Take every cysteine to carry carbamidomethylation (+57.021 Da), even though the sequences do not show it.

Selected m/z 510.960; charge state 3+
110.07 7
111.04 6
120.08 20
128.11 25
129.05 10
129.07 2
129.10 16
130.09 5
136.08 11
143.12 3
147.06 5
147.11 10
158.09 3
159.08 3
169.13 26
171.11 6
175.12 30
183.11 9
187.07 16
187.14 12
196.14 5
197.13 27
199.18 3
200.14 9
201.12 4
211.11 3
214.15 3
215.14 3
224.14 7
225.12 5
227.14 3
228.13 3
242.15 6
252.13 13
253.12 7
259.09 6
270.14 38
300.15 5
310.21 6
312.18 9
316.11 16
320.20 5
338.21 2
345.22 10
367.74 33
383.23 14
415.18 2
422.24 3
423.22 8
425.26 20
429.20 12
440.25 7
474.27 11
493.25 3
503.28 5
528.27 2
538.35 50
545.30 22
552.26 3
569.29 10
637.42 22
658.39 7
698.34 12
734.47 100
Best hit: (ac)-LNLGEEVPVIIHR (0.85); something unlisted (0.15)
Modifications: acetylation on the N-terminus; Intensity explained: 73%; Backbone bonds with an ion: 11 of 12; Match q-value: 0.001; Precursor neutral mass: 1529.858 Da; Order taken from the database: L1-N2
Annotation: imm(H) (110.07); a1 (128.11); int. LG-CO (143.12); y1-NH3 (158.09); int. GE-CO (159.08); int. VP-CO (169.13); int. LG (171.11); y1 (175.12); int. GE (187.07); int. VP (197.13); int. NL-CO (200.14); int. NL (228.13); a2 (242.15); b2-H2O (252.13); b2-NH3 (253.12); int. EE (259.09); b2 (270.14); int. LGE (300.15); int. PVI (310.21); y2 (312.18); int. GEE (316.11); y6(2+) (367.74); b3 (383.23); int. GEEV (415.18); b4-H2O (422.24); b4-NH3 (423.22); y3 (425.26); int. LGEE (429.20); b4 (440.25); y4 (538.35); b5-NH3 (552.26); b5 (569.29); y5 (637.42); b6 (698.34); y6 (734.47)

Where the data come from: The study covers Homo sapiens and Mus musculus. The study maps the composition of the excitatory synapse by proteomics of postsynaptic density (PSD) preparations from human iPSC-derived induced neurons and third-trimester fetal human cortex. It also maps the interactors of the neurodevelopmental disorder proteins CUL3 and DDX3X by immunoprecipitation from adult mouse cortex, with IgG as control. The sample: strain: hiPSC-derived induced neurons; material: induced neurons; time: 3 weeks; extract: postsynaptic density fraction. Digestion protease: trypsin. Tandem mass spectra were obtained on Q Exactive by means of HCD fragmentation.